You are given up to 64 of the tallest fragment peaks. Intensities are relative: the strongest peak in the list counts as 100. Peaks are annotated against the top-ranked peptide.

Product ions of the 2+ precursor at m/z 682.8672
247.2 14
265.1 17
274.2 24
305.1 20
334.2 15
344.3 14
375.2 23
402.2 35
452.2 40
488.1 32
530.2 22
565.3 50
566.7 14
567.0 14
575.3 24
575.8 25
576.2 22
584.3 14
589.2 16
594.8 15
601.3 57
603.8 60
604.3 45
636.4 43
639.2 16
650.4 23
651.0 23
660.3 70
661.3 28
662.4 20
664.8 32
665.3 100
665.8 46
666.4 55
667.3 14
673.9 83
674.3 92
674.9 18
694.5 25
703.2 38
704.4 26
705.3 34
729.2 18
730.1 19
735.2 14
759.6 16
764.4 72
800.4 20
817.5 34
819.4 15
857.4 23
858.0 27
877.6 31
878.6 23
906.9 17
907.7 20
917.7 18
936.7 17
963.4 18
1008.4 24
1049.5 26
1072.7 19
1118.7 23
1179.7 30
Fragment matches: y2 +VR = 274.2; y3 +Q = 402.2; y4 +Y = 565.3; y5 +A = 636.4; y6 +Q = 764.4; y7 +I = 877.6; y9 +QL = 1118.7; b2 +VM(ox) = 247.2; b3 +Q = 375.2; b4 +L = 488.1; b5 +I = 601.3; b7 +QA = 800.4; b8 +Y = 963.4; b5-NH3 = 584.3; parent-H2O(2+) = 673.9
Matches:
- VM(ox)QLIQAYQVR - firm
Modifications: oxidation on M2; Theoretical neutral mass: 1363.7282 Da; Share of listed intensity explained: 28%; Bonds covered: 8 of 10; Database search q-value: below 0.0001; Protein: 2-oxoglutarate dehydrogenase, mitochondrial (AB1Y20_005154, A0AB34J521); Protein's organism: Prymnesium parvum

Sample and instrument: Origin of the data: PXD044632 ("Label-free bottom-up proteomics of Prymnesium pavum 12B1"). Taxonomy: Prymnesium parvum. Experimental condition: strain: 12B1; material: lyophilized cell pellet; extract: tryptic peptides (urea/SDS lysate). The protein sample was treated with trypsin for digestion. Recorded with CID fragmentation (instrument: Orbitrap Fusion). Fragment tolerance: 0.5 m/z.